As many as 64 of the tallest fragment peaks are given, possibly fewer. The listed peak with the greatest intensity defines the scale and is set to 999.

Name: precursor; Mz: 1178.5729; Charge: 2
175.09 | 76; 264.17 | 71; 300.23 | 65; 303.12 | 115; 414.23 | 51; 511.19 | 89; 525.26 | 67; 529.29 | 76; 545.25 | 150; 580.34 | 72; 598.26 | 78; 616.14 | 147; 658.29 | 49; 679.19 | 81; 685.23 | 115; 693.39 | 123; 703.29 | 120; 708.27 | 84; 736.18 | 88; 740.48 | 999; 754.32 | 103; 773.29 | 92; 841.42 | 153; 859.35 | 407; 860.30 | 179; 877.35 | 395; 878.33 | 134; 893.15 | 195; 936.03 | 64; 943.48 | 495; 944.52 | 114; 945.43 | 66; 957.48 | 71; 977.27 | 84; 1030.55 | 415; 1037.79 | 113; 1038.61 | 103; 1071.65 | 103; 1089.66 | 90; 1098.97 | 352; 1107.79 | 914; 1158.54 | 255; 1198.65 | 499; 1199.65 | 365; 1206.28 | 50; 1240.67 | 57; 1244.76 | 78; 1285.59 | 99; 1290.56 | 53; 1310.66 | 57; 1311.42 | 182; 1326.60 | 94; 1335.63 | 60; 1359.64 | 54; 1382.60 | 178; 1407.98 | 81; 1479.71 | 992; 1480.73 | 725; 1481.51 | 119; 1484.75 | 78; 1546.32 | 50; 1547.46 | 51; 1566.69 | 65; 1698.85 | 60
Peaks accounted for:
175.09 y1 +R
303.12 y3 +GA
545.25 y5 +NQ
658.29 y6 +L
943.48 y9 +PTS
1030.55 y10 +S
1198.65 y12 +PA
1285.59 y13 +S
1382.60 y14 +P
1479.71 y15 +P
740.48 y15²⁺
1566.69 y16 +S
1107.79 y23²⁺
529.29 b6
616.14 b7 +S
703.29 b8 +S
877.35 b10 +SS
1071.65 b12 +PP
1158.54 b13 +S
1326.60 b15 +PA
1698.85 b19
511.19 b6-H2O
598.26 b7-H2O
685.23 b8-H2O
773.29 b9-NH3
859.35 b10-H2O
860.30 b10-H2O iso1
878.33 b10 iso1
944.52 y9 iso1
1199.65 y12 iso1
1480.73 y15 iso1
Interpretation: AAPTTSSSSSPPSPASPTSLNQGAR
ID confidence: almost certain
Modified residues: none | Calculated mass: 2355.1302 Da | Intensity explained: 74% | Bond coverage: 15 of 24 | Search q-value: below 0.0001

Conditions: The sample was taken from Mus musculus. The sample: strain: Swiss; material: brain synaptic membrane fraction; time: postnatal day 15. The enzyme used for digestion was trypsin. These are HCD spectra acquired on Orbitrap Fusion. Expect fragment mass errors of up to 0.5 m/z.